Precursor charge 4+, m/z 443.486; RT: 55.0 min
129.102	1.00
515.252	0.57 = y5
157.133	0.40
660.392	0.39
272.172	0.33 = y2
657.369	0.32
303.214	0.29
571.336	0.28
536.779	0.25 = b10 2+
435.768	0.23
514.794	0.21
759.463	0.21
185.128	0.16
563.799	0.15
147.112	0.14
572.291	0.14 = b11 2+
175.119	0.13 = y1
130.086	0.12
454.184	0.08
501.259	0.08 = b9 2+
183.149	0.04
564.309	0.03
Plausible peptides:
- HKTPAHITDAALGGEPR	90%
Chemical formula: C76H123N25O24 | Matched intensity: 27% | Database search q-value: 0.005 | Taxon: Pseudomonas putida | Observed mass: 1769.915 Da

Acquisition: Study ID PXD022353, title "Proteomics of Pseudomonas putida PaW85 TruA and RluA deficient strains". The sample originates from Pseudomonas putida KT2440. Conditions of this sample: strain: PaW85 (KT2440 isogenic); material: whole cells; genotype: truA deletion; medium: M9 glucose + casamino acids; time: mid-log phase. Cleaved with trypsin. The peptides were measured on LTQ Orbitrap XL.